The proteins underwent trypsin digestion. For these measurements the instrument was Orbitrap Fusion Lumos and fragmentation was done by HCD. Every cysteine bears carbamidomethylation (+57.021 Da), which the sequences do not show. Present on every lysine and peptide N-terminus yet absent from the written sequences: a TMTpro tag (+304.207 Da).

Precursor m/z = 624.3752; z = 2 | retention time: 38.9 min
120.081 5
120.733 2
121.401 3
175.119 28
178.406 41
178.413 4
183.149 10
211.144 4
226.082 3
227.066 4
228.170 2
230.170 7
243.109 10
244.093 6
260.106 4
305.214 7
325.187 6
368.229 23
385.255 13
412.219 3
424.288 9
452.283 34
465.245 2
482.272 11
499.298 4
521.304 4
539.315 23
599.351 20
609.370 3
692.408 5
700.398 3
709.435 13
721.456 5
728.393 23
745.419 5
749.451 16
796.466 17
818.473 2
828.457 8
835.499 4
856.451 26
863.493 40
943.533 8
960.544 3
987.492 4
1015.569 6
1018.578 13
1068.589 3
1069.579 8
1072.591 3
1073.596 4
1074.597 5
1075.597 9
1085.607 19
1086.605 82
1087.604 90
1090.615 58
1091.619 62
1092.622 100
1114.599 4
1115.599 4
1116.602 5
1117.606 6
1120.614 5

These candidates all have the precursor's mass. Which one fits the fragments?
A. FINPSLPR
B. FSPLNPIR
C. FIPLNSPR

The answer is B, FSPLNPIR. Count of matched b and y ions: 5 for A, 10 for B and 3 for C.

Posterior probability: 0.99
Matched peaks:
| m/z | ion |
|---|---|
| 120.081 | imm. F |
| 175.119 | y1 |
| 305.214 | cleaved tag |
| 325.187 | internal PLN |
| 368.229 | y3-NH3 |
| 385.255 | y3 |
| 412.219 | internal SPLN |
| 424.288 | a1 |
| 452.283 | b1 |
| 482.272 | y4-NH3 |
| 499.298 | y4 |
| 521.304 | b2-H2O |
| 539.315 | b2 |
| 692.408 | y6-NH3 |
| 709.435 | y6 |
| 721.456 | a4 |
| 749.451 | b4 |
| 796.466 | y7 |
| 835.499 | a5 |
| 863.493 | b5 |
| 960.544 | b6 |